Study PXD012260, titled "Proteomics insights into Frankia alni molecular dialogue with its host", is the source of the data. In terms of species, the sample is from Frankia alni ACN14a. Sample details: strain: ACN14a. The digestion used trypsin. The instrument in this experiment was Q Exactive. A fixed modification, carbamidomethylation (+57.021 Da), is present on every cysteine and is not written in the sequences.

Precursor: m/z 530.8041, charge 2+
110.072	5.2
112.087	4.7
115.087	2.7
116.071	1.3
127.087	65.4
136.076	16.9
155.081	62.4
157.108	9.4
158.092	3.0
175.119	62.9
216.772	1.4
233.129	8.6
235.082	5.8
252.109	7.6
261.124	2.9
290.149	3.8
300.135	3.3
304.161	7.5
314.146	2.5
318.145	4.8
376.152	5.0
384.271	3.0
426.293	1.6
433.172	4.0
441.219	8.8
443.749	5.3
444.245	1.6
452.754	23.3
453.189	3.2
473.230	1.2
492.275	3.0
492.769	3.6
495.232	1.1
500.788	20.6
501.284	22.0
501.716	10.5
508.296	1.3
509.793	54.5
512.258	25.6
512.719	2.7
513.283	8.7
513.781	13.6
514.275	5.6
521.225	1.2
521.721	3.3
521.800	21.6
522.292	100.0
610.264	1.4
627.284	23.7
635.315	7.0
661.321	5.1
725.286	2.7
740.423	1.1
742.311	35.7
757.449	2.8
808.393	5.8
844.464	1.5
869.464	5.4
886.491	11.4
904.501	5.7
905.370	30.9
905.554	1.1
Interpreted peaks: y1+ = 175.12, y2+ = 304.16, y5+ = 635.32, y7+ = 904.50, y7++ = 452.75, b3+ = 426.29, b6+ = 757.45, b7+ = 886.49, b7++ = 443.75, y1-H2O+ = 157.11, y1-NH3+ = 158.09, y4-NH3++ = 261.12, y7-NH3++ = 444.25, b6-NH3+ = 740.42, b7-NH3+ = 869.46, prec-H2O++ = 521.80, prec-NH3++ = 522.29, imm. R-NH3 = 112.09, imm. Y = 136.08
Candidates: {"RLRPYAER": "95%"}
Modified residues: none | Elemental formula: C46H77N17O12 | Bond coverage: 4 of 7 | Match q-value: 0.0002 | From protein: Large ribosomal subunit protein bL17 (rplQ, Q0RRP2) | Taxon: Frankia alni | Residues the ladder does not order: L2-R3, P4-A6
Looks chimeric with: GPYDDAHER, charge 2, m/z 530.23; its peaks: b2+ = 155.08, b3+ = 318.15, b4+ = 433.17, y3+ = 441.22, y4+ = 512.26, y5+ = 627.28, y6+ = 742.31, y7+ = 905.37